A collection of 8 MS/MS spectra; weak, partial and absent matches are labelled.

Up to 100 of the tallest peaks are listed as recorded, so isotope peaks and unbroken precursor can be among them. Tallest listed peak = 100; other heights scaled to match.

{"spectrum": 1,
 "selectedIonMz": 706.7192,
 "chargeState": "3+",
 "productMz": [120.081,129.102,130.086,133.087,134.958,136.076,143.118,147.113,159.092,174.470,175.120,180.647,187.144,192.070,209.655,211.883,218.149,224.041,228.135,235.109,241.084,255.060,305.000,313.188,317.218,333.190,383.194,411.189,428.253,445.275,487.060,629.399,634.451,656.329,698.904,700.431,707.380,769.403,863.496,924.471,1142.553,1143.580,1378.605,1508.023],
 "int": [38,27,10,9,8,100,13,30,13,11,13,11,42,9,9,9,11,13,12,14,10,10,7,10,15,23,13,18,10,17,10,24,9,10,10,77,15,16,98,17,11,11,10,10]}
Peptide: EEGILGGISSGAAIYAALQVAK [fairly confident]
Formula: C94H156N24O31 | Monoisotopic mass: 2117.1368 Da
Identified fragments: 129.102 (y1-H2O) | 130.086 (y1-NH3) | 136.076 (imm(Y)) | 147.113 (y1) | 218.149 (y2) | 228.135 (QV internal) | 235.109 (YA internal) | 241.084 (b2-H2O) | 313.188 (ALQ internal) | 317.218 (y3) | 411.189 (b4-H2O) | 428.253 (y4-NH3) | 445.275 (y4) | 629.399 (y6) | 656.329 (b7) | 700.431 (y7) | 769.403 (b8) | 863.496 (y8) | 1142.553 (b13)

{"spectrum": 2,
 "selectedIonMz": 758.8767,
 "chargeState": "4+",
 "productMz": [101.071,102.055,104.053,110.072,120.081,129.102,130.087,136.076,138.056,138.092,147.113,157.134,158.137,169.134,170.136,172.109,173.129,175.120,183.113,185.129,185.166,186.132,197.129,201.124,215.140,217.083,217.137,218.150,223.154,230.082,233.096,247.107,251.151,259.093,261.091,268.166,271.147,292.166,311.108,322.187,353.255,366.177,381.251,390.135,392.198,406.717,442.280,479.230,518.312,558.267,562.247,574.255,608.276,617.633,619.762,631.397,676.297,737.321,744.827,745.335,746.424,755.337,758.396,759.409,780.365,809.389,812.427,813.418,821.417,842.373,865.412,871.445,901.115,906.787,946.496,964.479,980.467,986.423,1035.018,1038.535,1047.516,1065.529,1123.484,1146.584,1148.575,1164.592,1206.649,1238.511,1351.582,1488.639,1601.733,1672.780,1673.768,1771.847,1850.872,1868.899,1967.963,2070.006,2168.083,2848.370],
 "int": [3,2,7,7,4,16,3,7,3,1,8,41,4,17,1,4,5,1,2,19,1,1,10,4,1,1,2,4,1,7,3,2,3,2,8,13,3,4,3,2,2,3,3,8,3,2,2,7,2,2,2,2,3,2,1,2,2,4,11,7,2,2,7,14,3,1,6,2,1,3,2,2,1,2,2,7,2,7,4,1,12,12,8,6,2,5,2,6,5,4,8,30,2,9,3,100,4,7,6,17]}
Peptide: ALMEEYKVTVPVAIHLDHGSSFESC[+71.0371]AK [fairly confident]
Identified fragments: 102.055 (imm(E)) | 104.053 (imm(M)) | 110.072 (imm(H)) | 120.081 (imm(F)) | 129.102 (y1-H2O) | 130.087 (y1-NH3) | 136.076 (imm(Y)) | 147.113 (y1) | 157.134 (a2) | 158.137 (a2 13C) | 169.134 (VP-CO internal) | 170.136 (VP-CO internal 13C) | 185.129 (b2) | 186.132 (b2 13C) | 197.129 (VP internal) | 201.124 (y2-NH3) | 217.083 (ES internal) | 218.150 (y2) | 223.154 (IH-CO internal) | 233.096 (ME-CO internal) | 251.151 (IH internal) | 259.093 (EE internal) | 261.091 (ME internal) | 268.166 (PVA internal) | 292.166 (YK internal) | 322.187 (AIH internal) | 366.177 (HLD internal) | 381.251 (PVAI internal) | 390.135 (MEE internal) | 392.198 (y3) | 479.230 (y4) | 518.312 (PVAIH internal) | 558.267 (y15³⁺) | 562.247 (y10²⁺) | 574.255 (b5) | 608.276 (y5) | 619.762 (y11²⁺) | 631.397 (PVAIHL internal) | 676.297 (y12²⁺) | 737.321 (b6) | 744.827 (y13²⁺) | 745.335 (y13²⁺ 13C) | 755.337 (y6) | 842.373 (y7) | 865.412 (b7) | 946.496 (b17-H2O²⁺) | 964.479 (b8) | 986.423 (y9) | 1035.018 (y19²⁺) | 1047.516 (b9-H2O) | 1065.529 (b9) | 1123.484 (y10) | 1146.584 (b10-H2O) | 1164.592 (b10) | 1238.511 (y11) | 1351.582 (y12) | 1488.639 (y13) | 1601.733 (y14) | 1672.780 (y15) | 1771.847 (y16) | 1850.872 (y17-H2O) | 1868.899 (y17) | 1967.963 (y18) | 2168.083 (y20) | 2848.370 (y25)

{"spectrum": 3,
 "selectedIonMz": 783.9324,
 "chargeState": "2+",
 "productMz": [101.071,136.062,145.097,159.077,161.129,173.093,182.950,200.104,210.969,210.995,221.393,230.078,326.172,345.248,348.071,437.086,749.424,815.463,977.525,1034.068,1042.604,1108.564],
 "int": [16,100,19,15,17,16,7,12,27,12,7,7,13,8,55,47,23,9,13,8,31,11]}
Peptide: [-17.0265]-QLTAQGAVSILQAQR [tentative]
Identified fragments: 101.071 (imm(Q)) | 326.172 (b3) | 815.463 (y7) | 1042.604 (y10)

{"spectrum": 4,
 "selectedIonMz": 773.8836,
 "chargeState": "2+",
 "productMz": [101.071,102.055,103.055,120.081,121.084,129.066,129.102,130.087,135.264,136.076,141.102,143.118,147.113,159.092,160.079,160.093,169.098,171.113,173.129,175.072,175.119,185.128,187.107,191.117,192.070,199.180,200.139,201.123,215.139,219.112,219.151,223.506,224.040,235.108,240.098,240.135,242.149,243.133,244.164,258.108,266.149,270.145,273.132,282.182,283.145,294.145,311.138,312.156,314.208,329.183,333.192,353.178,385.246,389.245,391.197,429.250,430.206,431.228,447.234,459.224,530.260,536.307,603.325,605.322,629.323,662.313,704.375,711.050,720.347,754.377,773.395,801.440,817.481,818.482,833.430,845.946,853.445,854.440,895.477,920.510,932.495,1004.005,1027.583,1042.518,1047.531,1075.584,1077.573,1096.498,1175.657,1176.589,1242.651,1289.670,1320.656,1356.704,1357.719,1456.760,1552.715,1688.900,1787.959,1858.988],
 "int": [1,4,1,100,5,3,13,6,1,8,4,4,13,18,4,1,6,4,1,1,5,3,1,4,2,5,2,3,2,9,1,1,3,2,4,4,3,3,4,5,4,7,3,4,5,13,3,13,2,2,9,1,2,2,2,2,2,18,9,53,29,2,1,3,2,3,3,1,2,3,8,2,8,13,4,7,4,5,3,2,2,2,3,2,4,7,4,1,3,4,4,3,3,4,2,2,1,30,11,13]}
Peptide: EQLEDVLDTLTDR [fairly confident]
Formula: C64H107N17O27 | Monoisotopic mass: 1545.7522 Da
Identified fragments: 101.071 (imm(Q)) | 102.055 (a1) | 175.119 (y1) | 240.098 (b2-H2O) | 258.108 (b2) | 353.178 (b3-H2O) | 391.197 (y3) | 605.322 (y5) | 720.347 (y6) | 833.430 (y7) | 932.495 (y8) | 1047.531 (y9) | 1176.589 (y10) | 1289.670 (y11)

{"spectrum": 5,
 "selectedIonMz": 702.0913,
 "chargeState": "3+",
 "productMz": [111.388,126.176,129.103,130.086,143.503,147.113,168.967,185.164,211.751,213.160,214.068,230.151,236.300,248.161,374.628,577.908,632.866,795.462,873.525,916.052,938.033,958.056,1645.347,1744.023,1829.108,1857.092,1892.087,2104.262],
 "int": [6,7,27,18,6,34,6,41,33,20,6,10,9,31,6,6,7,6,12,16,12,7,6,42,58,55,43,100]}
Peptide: VLLEGNRPATGRPVLLGITK [fairly confident]
Formula: C94H166N28O26 | Monoisotopic mass: 2103.2528 Da
Identified fragments: 129.103 (y1-H2O) | 130.086 (y1-NH3) | 147.113 (y1) | 185.164 (a2) | 213.160 (b2) | 230.151 (y2-H2O) | 248.161 (y2) | 632.866 (b12²⁺) | 1744.023 (b17) | 1829.108 (a18) | 1857.092 (b18) | 2104.262 (precursor)

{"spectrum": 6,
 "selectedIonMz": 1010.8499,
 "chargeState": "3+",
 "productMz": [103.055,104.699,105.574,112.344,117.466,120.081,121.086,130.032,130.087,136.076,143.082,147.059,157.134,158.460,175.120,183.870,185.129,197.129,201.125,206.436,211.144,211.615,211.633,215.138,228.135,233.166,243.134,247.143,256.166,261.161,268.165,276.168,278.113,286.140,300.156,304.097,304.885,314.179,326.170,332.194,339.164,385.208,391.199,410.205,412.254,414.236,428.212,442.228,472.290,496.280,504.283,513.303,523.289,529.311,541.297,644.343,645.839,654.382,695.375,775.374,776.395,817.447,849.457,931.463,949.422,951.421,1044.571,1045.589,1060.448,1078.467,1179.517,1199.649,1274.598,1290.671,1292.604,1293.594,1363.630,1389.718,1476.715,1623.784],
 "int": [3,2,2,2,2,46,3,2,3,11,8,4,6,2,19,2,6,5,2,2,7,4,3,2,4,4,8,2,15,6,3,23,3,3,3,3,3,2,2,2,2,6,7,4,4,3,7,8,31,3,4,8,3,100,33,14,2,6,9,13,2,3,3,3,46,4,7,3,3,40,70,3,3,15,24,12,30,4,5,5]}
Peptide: AALEGVIYNLYTVFLALTEC[+71.0371]MDGPVTR [fairly confident]
Identified fragments: 120.081 (imm(F)) | 121.086 (imm(F) 13C) | 136.076 (imm(Y)) | 143.082 (b2) | 157.134 (AL-CO internal) | 175.120 (y1) | 185.129 (AL internal) | 197.129 (PV internal) | 201.125 (TV internal) | 215.138 (LT internal) | 228.135 (y4-NH3²⁺) | 233.166 (FL-CO internal) | 243.134 (LE internal) | 247.143 (VF internal) | 256.166 (b3) | 261.161 (FL internal) | 276.168 (y2) | 278.113 (YN internal) | 286.140 (EGV internal) | 300.156 (LEG internal) | 304.097 (EC[+71.0371] internal) | 332.194 (FLA internal) | 385.208 (b4) | 391.199 (IYN internal) | 414.236 (a5) | 442.228 (b5) | 472.290 (y4) | 504.283 (IYNL internal) | 513.303 (a6) | 523.289 (b6-H2O) | 529.311 (y5) | 541.297 (b6) | 644.343 (y6) | 654.382 (b7) | 775.374 (y7) | 817.447 (b8) | 949.422 (y8) | 1044.571 (b10) | 1060.448 (y9-H2O) | 1078.467 (y9) | 1179.517 (y10) | 1274.598 (y11-H2O) | 1290.671 (b12-H2O) | 1292.604 (y11) | 1363.630 (y12) | 1476.715 (y13) | 1623.784 (y14)

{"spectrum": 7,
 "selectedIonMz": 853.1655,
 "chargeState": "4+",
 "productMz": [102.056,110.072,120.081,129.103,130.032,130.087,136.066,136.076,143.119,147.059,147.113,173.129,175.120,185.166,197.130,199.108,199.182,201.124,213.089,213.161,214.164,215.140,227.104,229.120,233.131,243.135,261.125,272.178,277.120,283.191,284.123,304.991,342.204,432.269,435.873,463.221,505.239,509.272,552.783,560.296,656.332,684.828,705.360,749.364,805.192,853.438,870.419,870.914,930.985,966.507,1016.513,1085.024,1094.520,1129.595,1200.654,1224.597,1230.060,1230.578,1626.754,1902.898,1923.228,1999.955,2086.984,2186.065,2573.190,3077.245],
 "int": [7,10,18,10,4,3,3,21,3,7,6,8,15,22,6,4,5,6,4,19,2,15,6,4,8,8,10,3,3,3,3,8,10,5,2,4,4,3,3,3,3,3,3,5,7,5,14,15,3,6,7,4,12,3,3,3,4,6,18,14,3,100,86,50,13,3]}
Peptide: VLEFFSIDC[+71.0371]VVSPYIEEYTGHLYSDTRR [fairly confident]
Identified fragments: 102.056 (imm(E)) | 110.072 (imm(H)) | 120.081 (imm(F)) | 136.076 (imm(Y)) | 173.129 (SI-CO internal) | 175.120 (y1) | 185.166 (a2) | 201.124 (SI internal) | 213.161 (b2) | 214.164 (b2 13C) | 215.140 (LE-CO internal) | 229.120 (ID internal) | 233.131 (PY-CO internal) | 243.135 (LE internal) | 261.125 (PY internal) | 277.120 (EF internal) | 342.204 (b3) | 432.269 (y3) | 463.221 (FSID internal) | 552.783 (y9²⁺) | 684.828 (y11²⁺) | 705.360 (b6-H2O) | 749.364 (y12²⁺) | 870.419 (y14²⁺) | 870.914 (y14²⁺ 13C) | 1085.024 (y18-NH3²⁺) | 1224.597 (b10) | 1626.754 (y13) | 1902.898 (y15) | 1999.955 (y16) | 2086.984 (y17) | 2186.065 (y18)

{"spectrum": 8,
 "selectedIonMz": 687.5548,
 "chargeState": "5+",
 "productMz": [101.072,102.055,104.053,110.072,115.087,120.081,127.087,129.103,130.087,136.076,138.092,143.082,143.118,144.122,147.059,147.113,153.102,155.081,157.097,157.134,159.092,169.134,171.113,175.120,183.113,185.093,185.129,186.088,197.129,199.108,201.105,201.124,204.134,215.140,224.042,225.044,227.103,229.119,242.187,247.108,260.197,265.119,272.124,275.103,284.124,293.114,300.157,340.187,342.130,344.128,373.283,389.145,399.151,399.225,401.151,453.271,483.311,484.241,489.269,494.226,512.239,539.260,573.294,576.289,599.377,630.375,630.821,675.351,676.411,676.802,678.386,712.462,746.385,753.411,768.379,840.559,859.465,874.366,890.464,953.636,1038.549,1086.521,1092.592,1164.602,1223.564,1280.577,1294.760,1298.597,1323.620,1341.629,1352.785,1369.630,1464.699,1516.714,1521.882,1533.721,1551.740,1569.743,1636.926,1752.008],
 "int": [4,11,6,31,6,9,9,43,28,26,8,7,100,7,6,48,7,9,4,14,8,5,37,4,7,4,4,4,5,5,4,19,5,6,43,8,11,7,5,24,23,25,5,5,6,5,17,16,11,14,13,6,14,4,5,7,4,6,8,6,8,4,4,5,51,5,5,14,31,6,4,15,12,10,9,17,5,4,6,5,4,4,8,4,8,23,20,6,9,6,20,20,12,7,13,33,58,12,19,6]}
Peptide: EYNGQYHVLHGAISPMDGIGPEDIKIPELLK [fairly confident]
Formula: C155H241N39O47S | Monoisotopic mass: 3432.7388 Da
Identified fragments: 101.072 (imm(Q)) | 102.055 (a1) | 104.053 (imm(M)) | 110.072 (imm(H)) | 127.087 (GP-CO internal) | 129.103 (y1-H2O) | 130.087 (y1-NH3) | 136.076 (imm(Y)) | 143.118 (GI-CO internal) | 144.122 (GI-CO internal 13C) | 147.113 (y1) | 155.081 (GP internal) | 157.097 (SP-CO internal) | 157.134 (AI-CO internal) | 171.113 (GI internal) | 183.113 (IS-H2O internal) | 185.093 (SP internal) | 185.129 (AI internal) | 186.088 (GQ internal) | 199.108 (PE-CO internal) | 201.124 (IS internal) | 227.103 (PE internal) | 229.119 (DI internal) | 242.187 (y2-H2O) | 260.197 (y2) | 265.119 (a2) | 275.103 (b2-H2O) | 284.124 (GPE internal) | 293.114 (b2) | 340.187 (IPE internal) | 342.130 (PED internal) | 344.128 (PMD internal) | 373.283 (y3) | 389.145 (b3-H2O) | 399.151 (GPED internal) | 401.151 (PMDG internal) | 453.271 (IPEL internal) | 599.377 (y5) | 676.802 (b12-NH3²⁺) | 712.462 (y6) | 840.559 (y7) | 953.636 (y8) | 1223.564 (b10-H2O) | 1280.577 (b11-H2O) | 1294.760 (y11) | 1298.597 (b11) | 1341.629 (a12) | 1369.630 (b12) | 1464.699 (b13-H2O) | 1521.882 (y14) | 1551.740 (b14-H2O) | 1569.743 (b14) | 1636.926 (y15)

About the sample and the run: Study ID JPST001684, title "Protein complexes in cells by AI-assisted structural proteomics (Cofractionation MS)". Species sampled: Bacillus subtilis subsp. subtilis str. 168. The protease here was trypsin. MS/MS acquired on Q Exactive.